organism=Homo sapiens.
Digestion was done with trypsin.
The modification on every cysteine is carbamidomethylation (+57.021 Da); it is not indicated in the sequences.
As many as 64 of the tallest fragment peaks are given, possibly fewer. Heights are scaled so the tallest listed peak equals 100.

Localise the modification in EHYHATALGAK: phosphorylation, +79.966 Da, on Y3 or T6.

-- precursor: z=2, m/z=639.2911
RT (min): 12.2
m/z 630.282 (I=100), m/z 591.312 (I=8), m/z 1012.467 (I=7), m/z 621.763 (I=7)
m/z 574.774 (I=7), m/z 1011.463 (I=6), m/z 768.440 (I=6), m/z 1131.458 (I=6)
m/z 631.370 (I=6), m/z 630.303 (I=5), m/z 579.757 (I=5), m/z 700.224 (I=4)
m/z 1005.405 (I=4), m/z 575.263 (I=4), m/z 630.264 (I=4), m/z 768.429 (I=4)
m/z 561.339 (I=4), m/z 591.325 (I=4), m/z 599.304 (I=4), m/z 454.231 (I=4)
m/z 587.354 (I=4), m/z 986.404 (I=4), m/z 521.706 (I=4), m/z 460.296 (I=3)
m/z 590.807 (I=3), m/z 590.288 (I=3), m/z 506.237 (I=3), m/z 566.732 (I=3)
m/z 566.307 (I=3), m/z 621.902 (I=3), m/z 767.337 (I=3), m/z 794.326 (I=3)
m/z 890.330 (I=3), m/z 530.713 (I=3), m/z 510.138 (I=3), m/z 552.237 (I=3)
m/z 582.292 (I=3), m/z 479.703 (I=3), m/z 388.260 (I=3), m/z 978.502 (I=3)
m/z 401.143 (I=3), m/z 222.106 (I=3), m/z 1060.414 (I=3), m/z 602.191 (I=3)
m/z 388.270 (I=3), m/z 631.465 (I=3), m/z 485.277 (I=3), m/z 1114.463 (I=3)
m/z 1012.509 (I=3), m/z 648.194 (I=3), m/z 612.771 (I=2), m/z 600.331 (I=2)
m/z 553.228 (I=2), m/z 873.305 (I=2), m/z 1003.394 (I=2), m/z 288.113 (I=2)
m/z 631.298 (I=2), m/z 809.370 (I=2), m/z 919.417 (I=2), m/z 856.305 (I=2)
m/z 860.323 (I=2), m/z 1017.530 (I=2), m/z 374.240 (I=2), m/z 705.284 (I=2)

The location is Y3: EHY(ph)HATALGAK. The observation of b3+ at 510.138, y7+ at 631.370 and y8+ at 768.440 is consistent with Y3 and inconsistent with T6.

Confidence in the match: almost certain
Assignments: 388.260 y4+ | 631.370 y7+ | 768.440 y8+ | 1011.463 y9+ | 506.237 y9++ | 574.774 y10++ | 510.138 b3+ | 890.330 b7+ | 1003.394 b8+ | 1060.414 b9+ | 530.713 b9++ | 1131.458 b10+ | 700.224 b5-H2O+ | 401.143 b6-H2O++ | 521.706 b9-H2O++ | 590.288 p-H3PO4++ | 630.282 p-H2O++ | 1012.467 y9+ iso1